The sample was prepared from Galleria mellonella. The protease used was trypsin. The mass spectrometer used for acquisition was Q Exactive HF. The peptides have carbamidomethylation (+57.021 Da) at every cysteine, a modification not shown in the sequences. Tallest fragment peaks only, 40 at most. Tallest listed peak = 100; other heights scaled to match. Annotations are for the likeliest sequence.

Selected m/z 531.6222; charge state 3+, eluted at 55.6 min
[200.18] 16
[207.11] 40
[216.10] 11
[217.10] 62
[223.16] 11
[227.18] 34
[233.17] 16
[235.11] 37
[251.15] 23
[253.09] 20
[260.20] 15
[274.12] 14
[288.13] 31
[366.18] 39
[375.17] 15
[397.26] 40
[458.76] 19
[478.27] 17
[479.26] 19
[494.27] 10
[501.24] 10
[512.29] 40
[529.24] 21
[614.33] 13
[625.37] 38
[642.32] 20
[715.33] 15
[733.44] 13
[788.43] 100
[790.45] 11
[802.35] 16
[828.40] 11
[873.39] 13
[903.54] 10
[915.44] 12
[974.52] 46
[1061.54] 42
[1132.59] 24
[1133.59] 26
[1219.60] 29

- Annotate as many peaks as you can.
  788.43 [y6]; 217.10 [int FS-H2O]; 974.52 [y7]; 1061.54 [y8]; 512.29 [y4]; 207.11 [int FS-CO]; 397.26 [y3]; 366.18 [int LDH]; 625.37 [y5]; 235.11 [int FS]; 227.18 [b2]; 1219.60 [y10]; 1133.59 [y9+i]; 1132.59 [y9]; 251.15 [int HI]; 529.24 [int YLDH]; 253.09 [int DH]; 260.20 [y2]; 274.12 [int SW]; 223.16 [int HI-CO]; 494.27 [y4-H2O]

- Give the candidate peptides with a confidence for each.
  #1 LIFSASWYLDHIK, confident

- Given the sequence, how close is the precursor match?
  theoretical_mz=531.6206; error=+3.1 ppm.